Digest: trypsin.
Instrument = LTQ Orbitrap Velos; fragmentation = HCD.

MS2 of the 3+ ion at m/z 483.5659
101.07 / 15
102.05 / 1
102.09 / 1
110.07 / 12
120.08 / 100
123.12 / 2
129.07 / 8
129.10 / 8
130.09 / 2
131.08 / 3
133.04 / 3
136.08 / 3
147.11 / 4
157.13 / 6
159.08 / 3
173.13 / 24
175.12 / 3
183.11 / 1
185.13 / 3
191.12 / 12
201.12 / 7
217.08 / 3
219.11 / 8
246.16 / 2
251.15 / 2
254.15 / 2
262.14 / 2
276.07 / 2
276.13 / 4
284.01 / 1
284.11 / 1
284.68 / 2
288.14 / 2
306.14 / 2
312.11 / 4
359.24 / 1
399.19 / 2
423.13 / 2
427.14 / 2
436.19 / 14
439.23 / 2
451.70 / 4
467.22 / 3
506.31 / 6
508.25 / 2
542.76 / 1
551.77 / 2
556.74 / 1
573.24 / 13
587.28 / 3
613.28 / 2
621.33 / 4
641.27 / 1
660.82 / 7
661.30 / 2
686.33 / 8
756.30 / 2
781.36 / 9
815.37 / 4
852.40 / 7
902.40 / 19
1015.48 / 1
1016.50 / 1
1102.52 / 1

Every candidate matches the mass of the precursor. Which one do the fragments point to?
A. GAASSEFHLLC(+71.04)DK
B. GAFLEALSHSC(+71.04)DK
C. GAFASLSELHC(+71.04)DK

It is C, GAFASLSELHC(+71.04)DK.

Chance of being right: 90%
Explained peaks: [(120.08, "imm(F)"), (173.13, "internal SL-CO"), (902.40, "y7"), (101.07, "a2"), (436.19, "y3"), (573.24, "y4"), (191.12, "internal AF-CO"), (110.07, "imm(H)"), (129.07, "b2"), (686.33, "y5"), (129.10, "y1-H2O"), (219.11, "internal AF"), (201.12, "internal SL"), (660.82, "y11²⁺"), (451.70, "y7²⁺"), (815.37, "y6"), (276.13, "b3"), (312.11, "internal HC(+71.04)"), (147.11, "y1"), (159.08, "internal AS"), (217.08, "internal SE"), (131.08, "internal AS-CO"), (467.22, "internal SELH"), (587.28, "y10²⁺"), (306.14, "internal FAS"), (251.15, "internal LH"), (130.09, "y1-NH3"), (508.25, "y8²⁺"), (262.14, "y2"), (399.19, "y6-H2O²⁺"), (551.77, "y9²⁺"), (288.14, "internal FAS-H2O"), (427.14, "internal HC(+71.04)D"), (542.76, "y9-H2O²⁺"), (284.11, "internal HC(+71.04)-CO"), (102.05, "imm(E)"), (1015.48, "y8"), (1102.52, "y9"), (183.11, "internal SL-H2O")]